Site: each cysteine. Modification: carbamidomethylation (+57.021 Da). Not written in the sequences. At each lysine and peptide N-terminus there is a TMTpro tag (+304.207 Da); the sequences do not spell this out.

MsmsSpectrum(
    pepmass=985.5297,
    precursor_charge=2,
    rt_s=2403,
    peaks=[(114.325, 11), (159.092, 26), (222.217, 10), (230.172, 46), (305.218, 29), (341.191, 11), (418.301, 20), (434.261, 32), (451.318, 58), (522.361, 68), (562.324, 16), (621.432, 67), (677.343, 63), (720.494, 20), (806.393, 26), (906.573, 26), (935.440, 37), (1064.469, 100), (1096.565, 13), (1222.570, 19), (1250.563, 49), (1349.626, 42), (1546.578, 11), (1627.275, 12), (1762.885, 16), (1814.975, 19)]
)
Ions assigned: 159.092 -> Imm-W, 305.218 -> whole tag, 434.261 -> b1, 451.318 -> y1, 522.361 -> y2, 562.324 -> b3, 621.432 -> y3, 677.343 -> b4, 720.494 -> y4, 806.393 -> b5, 906.573 -> y5, 935.440 -> b6, 1064.469 -> b7, 1222.570 -> a8, 1250.563 -> b8, 1349.626 -> b9
Peptide call: EGADEEEWVVAK (0.99)
Calculated monoisotopic mass: 1969.0290 Da | Precursor mass error: +8.1 ppm | Share of listed intensity explained: 80% | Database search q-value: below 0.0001 | Source protein: EH domain-containing protein 4 (Ehd4, Q9EQP2) | Position in protein: 435-446 | Protein's organism: Mus musculus | Neutral mass: 1969.045 Da

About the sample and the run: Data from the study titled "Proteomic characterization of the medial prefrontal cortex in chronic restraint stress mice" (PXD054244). Sample: Mus musculus. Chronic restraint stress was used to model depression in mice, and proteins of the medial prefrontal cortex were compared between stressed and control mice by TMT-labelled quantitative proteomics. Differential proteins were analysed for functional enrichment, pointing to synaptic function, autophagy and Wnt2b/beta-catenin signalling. Conditions of this sample: material: medial prefrontal cortex. The digest was prepared with trypsin. Acquired on Orbitrap Fusion Lumos.